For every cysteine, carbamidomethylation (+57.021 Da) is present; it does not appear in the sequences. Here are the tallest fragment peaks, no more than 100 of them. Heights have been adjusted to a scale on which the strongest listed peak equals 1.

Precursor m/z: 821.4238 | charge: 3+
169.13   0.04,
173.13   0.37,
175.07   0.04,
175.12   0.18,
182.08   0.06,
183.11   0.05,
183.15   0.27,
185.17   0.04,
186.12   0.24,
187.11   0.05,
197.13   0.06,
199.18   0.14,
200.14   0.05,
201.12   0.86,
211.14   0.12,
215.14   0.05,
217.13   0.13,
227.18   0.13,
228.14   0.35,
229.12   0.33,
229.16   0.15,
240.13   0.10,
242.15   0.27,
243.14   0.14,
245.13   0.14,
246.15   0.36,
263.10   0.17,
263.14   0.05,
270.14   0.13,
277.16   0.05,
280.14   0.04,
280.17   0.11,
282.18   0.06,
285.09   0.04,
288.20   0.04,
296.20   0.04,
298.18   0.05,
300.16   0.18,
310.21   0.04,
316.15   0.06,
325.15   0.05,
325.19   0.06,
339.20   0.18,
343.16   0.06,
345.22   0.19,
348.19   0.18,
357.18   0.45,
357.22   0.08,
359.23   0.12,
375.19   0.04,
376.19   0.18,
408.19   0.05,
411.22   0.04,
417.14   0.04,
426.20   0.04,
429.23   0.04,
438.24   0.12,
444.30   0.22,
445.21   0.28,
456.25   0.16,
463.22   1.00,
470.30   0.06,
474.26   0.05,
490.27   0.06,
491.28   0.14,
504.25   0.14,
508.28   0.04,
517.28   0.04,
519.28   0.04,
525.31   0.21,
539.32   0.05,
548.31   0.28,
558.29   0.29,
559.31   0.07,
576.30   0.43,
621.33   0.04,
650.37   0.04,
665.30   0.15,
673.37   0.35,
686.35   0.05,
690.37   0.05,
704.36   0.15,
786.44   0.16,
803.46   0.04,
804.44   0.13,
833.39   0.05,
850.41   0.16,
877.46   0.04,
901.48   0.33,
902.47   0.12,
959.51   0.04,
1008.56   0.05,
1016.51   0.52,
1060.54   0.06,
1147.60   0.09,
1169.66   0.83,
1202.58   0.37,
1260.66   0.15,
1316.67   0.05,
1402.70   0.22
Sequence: GKPFYEQPISLWDDINDVGLR [very high]
PTMs: none | Formula: C113H168N28O34 | Precursor error: +8.8 ppm | Cleavages seen: 14 of 20 | Species: Nematostella vectensis | Neutral mass: 2461.250 Da | Order not shown by the fragments: G1-K2, P3-Q7, P8-I9
Fragment assignments:
175.12,y1
288.20,y2
345.22,y3
444.30,y4
559.31,y5
280.17,y5^2
673.37,y6
786.44,y7
901.48,y8
1016.51,y9
1202.58,y10
1402.70,y12
186.12,b2
850.41,b7
1060.54,b9
1147.60,b10
1260.66,b11
833.39,b7-NH3
298.18,int. PIS
339.20,int. QPI
343.16,int. DIN
408.19,int. PFY
417.14,int. WDD
665.30,int. PFYEQ

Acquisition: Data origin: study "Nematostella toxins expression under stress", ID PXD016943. The sample was obtained from Nematostella vectensis. Experimental condition: material: whole polyps (3 females pooled); strain: North Carolina population; treatment: control (20 °C, normal conditions). Protease: trypsin. For these measurements the instrument was Q Exactive and fragmentation was done by HCD.